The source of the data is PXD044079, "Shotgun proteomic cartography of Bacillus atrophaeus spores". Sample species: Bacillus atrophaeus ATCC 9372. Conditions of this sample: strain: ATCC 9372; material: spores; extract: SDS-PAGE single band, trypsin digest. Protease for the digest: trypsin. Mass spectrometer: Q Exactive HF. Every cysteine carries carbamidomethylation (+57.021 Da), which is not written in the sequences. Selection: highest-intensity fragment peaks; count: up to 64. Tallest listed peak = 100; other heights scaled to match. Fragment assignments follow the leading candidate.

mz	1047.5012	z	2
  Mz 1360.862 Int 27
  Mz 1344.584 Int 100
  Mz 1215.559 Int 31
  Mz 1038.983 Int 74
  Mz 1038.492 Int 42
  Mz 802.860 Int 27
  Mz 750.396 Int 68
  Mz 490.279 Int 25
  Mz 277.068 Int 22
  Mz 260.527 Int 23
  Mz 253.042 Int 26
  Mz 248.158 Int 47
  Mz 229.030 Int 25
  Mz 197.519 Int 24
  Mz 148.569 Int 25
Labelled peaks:
ion	m/z
b14	1344.584
precursor-NH3^2+	1038.983
y6	750.396
y2	248.158
precursor-H2O^2+	1038.492
b13	1215.559
b16^2+	802.860
y4	490.279
Proposed peptide: ESGVGREGGSEGIEPYLETK
Estimated confidence: tentative
Lower-ranked matches: none